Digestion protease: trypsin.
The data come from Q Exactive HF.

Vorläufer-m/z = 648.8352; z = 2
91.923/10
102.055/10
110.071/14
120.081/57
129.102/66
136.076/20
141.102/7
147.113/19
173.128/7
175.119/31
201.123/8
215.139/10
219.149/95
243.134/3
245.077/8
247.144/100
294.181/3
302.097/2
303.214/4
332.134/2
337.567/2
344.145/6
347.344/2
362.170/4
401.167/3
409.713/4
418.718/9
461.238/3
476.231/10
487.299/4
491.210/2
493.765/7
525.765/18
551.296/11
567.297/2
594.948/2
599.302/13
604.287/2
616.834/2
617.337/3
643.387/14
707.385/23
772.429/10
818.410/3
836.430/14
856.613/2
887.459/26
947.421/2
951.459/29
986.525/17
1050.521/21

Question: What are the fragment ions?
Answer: {"immonium E": 102.055, "immonium F": 120.081, "int(VT-CO)": 173.128, "y1": 175.119, "int(VT)": 201.123, "a2": 219.149, "int(DE)": 245.077, "b2": 247.144, "int(DEG)": 302.097, "y2": 303.214, "int(VDE)": 344.145, "int(FVD)": 362.170, "int(VDEG)": 401.167, "y7-H2O++": 409.713, "y7++": 418.718, "b4": 461.238, "y8++": 476.231, "y4-CH4SO": 487.299, "int(FVDE)": 491.210, "y9-CH4SO++": 493.765, "y9++": 525.765, "y4": 551.296, "y10-CH4SO++": 567.297, "y10++": 599.302, "parent-CH4SO++": 616.834, "parent-CH4SO++ 13C": 617.337, "y6-CH4SO": 643.387, "y6": 707.385, "y7-CH4SO": 772.429, "y7-H2O": 818.410, "y7": 836.430, "y8-CH4SO": 887.459, "y8": 951.459, "y9-CH4SO": 986.525, "y9": 1050.521}

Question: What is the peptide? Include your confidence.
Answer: VFVDEGVTM[Oxidation]KR (confidence 99%)

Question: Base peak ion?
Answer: Ion: b2. m/z: 247.144. Corresponds to the first 2 residues (VF), charge 1+.

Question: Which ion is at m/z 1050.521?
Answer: The ion y9 gives the peak at m/z 1050.521; it corresponds to the last 9 residues (VDEGVTMKR), charge 1+.

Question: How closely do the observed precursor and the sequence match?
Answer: The error is +1.1 ppm relative to the theoretical m/z of 648.8345.

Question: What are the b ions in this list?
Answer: b2 and b4.